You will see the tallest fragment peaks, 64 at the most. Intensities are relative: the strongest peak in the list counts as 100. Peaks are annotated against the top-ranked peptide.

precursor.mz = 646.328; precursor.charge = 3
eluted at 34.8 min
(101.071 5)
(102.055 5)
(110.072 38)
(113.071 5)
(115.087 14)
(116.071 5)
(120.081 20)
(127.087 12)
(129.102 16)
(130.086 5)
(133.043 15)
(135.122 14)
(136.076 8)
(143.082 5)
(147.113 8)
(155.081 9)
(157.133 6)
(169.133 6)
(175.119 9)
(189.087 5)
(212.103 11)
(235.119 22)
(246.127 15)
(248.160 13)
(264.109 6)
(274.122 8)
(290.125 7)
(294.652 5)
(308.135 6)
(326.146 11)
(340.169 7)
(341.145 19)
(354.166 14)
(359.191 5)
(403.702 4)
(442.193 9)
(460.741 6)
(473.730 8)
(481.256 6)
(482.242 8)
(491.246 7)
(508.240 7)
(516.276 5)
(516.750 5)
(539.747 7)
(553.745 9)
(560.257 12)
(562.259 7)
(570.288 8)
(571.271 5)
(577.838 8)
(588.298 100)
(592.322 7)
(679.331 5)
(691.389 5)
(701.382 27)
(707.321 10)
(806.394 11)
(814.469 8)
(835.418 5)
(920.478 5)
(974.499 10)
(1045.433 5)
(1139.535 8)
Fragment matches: 102.055: imm E; 110.072: imm H; 116.071: y2-NH3²⁺; 120.081: imm F; 129.102: y1-H2O; 130.086: y1-NH3; 133.043: imm C(cam); 147.113: y1; 189.087: b2; 212.103: b4²⁺; 235.119: int(HP); 246.127: y4²⁺; 248.160: y2; 274.122: int(C[+57.0215]I); 294.652: y5²⁺; 308.135: b3-H2O; 326.146: b3; 341.145: int(PNE); 354.166: b6²⁺; 359.191: y3-H2O; 403.702: b7²⁺; 442.193: int(PNET); 473.730: b8-NH3²⁺; 481.256: int(PHFV); 482.242: b8²⁺; 491.246: y4; 553.745: b9-NH3²⁺; 560.257: b5; 562.259: b9²⁺; 570.288: y5-H2O; 571.271: y5-NH3; 588.298: y5; 679.331: a6; 701.382: y6; 707.321: b6; 806.394: b7; 814.469: y7; 974.499: y8
Best match: STHPHFVR[+0.9840]C[+57.0215]IIPNETK [0.45] or STHPHFVR[+0.9840]C[+57.0215]LIPNETK [0.45]
Precursor neutral mass: 1935.962 Da

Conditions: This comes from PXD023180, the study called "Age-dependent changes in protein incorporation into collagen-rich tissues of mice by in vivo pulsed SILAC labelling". Sample organism: Mus musculus. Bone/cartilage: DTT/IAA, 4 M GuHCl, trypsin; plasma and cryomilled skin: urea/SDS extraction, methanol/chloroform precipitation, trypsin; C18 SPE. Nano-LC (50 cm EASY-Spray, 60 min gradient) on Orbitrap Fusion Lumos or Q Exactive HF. The sample: treatment: pulsed SILAC heavy lysine diet. The protease here was trypsin. The experiment used HCD for fragmentation.